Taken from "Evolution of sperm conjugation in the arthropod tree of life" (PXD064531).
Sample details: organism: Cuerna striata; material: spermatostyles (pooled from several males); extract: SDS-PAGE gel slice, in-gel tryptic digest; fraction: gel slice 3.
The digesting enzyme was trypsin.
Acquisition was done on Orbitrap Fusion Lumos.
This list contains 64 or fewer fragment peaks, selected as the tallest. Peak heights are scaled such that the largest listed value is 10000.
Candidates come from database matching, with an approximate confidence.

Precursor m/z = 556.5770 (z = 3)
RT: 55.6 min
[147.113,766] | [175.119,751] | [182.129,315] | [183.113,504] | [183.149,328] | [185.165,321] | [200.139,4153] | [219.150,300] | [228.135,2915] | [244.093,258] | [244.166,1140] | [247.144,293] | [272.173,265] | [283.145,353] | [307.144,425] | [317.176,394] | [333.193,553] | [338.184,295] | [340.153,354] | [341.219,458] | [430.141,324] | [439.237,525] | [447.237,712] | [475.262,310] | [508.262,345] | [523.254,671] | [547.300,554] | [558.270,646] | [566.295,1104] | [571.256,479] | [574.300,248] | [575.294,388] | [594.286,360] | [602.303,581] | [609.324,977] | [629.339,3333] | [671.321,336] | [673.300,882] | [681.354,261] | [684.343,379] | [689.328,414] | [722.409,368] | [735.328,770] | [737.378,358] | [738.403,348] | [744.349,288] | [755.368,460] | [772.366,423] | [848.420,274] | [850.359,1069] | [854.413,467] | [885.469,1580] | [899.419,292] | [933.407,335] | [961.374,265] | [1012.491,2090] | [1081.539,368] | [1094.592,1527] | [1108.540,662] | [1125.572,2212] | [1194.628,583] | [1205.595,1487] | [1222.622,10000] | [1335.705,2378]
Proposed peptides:
* KYFYSEDC[Carbamidomethyl]QNWK | 0.90
Modifications: carbamidomethylation on C8
Elemental formula: C76H102N18O23S
Theoretical neutral mass: 1666.7086 Da
Error: +0.3 ppm
Intensity explained: 13%
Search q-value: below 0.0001
Neutral mass: 1666.709 Da
Order not fixed by the main ion series: K1-F3
Explained peaks: {"y1": 147.11, "y2": 333.19, "b3": 439.24, "y3": 447.24, "y4-17": 558.27, "a4": 574.30, "y4": 575.29, "b4": 602.30, "b5-18": 671.32, "b5": 689.33, "y5": 735.33, "y6": 850.36, "b7": 933.41, "y7-18": 961.37}